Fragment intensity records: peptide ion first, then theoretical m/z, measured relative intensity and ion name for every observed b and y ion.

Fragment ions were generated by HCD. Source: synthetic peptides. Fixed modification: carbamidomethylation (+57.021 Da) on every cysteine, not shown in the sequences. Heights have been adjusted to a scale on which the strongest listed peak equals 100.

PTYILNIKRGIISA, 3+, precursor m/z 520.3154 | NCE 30
177.087 ... 30 y2
199.108 ... 27 b2
290.171 ... 3 y3
362.171 ... 10 b3
429.282 ... 3 y8++
475.255 ... 10 b4
486.303 ... 6 y9++
542.846 ... 18 y10++
588.339 ... 6 b5
599.388 ... 27 y11++
616.378 ... 6 y6
635.388 ... 15 b11++
680.919 ... 94 y12++
691.930 ... 13 b12++
702.382 ... 6 b6
731.443 ... 100 y13++
735.446 ... 3 b13++
744.473 ... 18 y7
857.557 ... 4 y8
971.600 ... 10 y9
1084.684 ... 7 y10
1197.768 ... 3 y11

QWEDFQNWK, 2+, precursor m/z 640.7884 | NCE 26
147.113 ... 25 y1
315.145 ... 17 b2
333.192 ... 29 y2
444.188 ... 3 b3
447.235 ... 42 y3
483.719 ... 7 y7++
575.294 ... 38 y4
576.759 ... 3 y8++
722.362 ... 64 y5
837.389 ... 85 y6
966.432 ... 100 y7
1152.511 ... 10 y8

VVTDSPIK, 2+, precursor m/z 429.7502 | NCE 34
147.113 ... 19 y1
199.144 ... 18 b2
260.197 ... 7 y2
357.250 ... 45 y3
444.282 ... 52 y4
559.309 ... 12 y5
660.356 ... 100 y6
759.425 ... 29 y7

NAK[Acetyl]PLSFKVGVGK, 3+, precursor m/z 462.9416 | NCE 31
147.113 ... 10 y1
186.087 ... 9 b2
204.134 ... 22 y2
294.197 ... 3 y6++
303.203 ... 3 y3
356.193 ... 23 b3
360.224 ... 15 y4
367.732 ... 2 y7++
411.248 ... 7 y8++
459.293 ... 19 y5
467.790 ... 11 y9++
516.316 ... 100 y10++
587.388 ... 10 y6
601.369 ... 29 y11++
734.456 ... 10 y7
821.488 ... 57 y8
934.572 ... 19 y9
1031.625 ... 25 y10

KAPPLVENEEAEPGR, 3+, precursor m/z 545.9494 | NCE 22
165.100 ... 11 y3++
200.139 ... 18 b2
232.140 ... 2 y2
265.140 ... 4 y5++
297.192 ... 5 b3
303.702 ... 7 b6++
329.193 ... 81 y3
329.661 ... 7 y6++
368.224 ... 9 b7++
394.183 ... 6 y7++
394.245 ... 2 b4
425.245 ... 8 b8++
451.204 ... 16 y8++
458.236 ... 47 y4
489.766 ... 41 b9++
507.329 ... 35 b5
515.725 ... 14 y9++
529.273 ... 100 y5
554.288 ... 36 b10++
565.260 ... 5 y10++
589.806 ... 18 b11++
606.397 ... 51 b6
654.328 ... 22 b12++
658.315 ... 64 y6
670.328 ... 7 y12++
718.854 ... 24 y13++
735.440 ... 31 b7
787.358 ... 20 y7
849.483 ... 15 b8
901.401 ... 14 y8
978.525 ... 15 b9
1030.444 ... 7 y9
1107.568 ... 5 b10
1178.605 ... 4 b11

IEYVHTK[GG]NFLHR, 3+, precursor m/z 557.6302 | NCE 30
175.119 ... 16 y1
243.134 ... 40 b2
312.178 ... 11 y2
406.197 ... 5 b3
425.262 ... 9 y3
515.283 ... 4 y7++
572.330 ... 7 y4
583.812 ... 60 y8++
633.347 ... 24 y9++
686.373 ... 15 y5
714.878 ... 99 y10++
743.372 ... 3 b6
779.400 ... 100 y11++
928.511 ... 8 y6
1029.559 ... 18 y7
1166.618 ... 7 y8

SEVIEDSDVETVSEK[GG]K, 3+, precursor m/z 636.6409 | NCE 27
147.113 ... 6 y1
217.082 ... 100 b2
316.150 ... 48 b3
352.701 ... 2 y5++
389.251 ... 17 y2
403.224 ... 4 y6++
429.234 ... 10 b4
467.746 ... 2 y7++
517.280 ... 2 y8++
518.293 ... 11 y3
558.277 ... 6 b5
605.325 ... 75 y4
618.309 ... 5 y10++
673.304 ... 3 b6
675.823 ... 9 y11++
704.394 ... 25 y5
740.344 ... 31 y12++
760.336 ... 2 b7
796.886 ... 41 y13++
805.441 ... 50 y6
846.420 ... 31 y14++
875.363 ... 17 b8
934.484 ... 48 y7
974.431 ... 6 b9
1033.552 ... 10 y8
1103.474 ... 3 b10
1148.579 ... 7 y9
1204.522 ... 2 b11
1235.611 ... 9 y10
1350.638 ... 11 y11
1479.681 ... 9 y12

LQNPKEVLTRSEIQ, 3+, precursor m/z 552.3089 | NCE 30
147.076 ... 83 y1
242.150 ... 31 b2
260.160 ... 11 y2
356.193 ... 11 b3
405.229 ... 4 b7++
632.336 ... 6 y5
650.367 ... 6 y11++
698.383 ... 100 b12++
707.388 ... 18 y12++
710.383 ... 11 b6
733.384 ... 19 y6
754.925 ... 65 b13++
771.418 ... 8 y13++
809.452 ... 7 b7
846.468 ... 12 y7
945.536 ... 4 y8

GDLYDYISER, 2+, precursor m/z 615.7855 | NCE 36
173.056 ... 8 b2
175.119 ... 28 y1
286.140 ... 20 b3
304.162 ... 6 y2
391.194 ... 31 y3
504.278 ... 29 y4
564.230 ... 2 b5
667.341 ... 82 y5
782.368 ... 100 y6
927.409 ... 3 b8
945.431 ... 65 y7
1058.515 ... 5 y8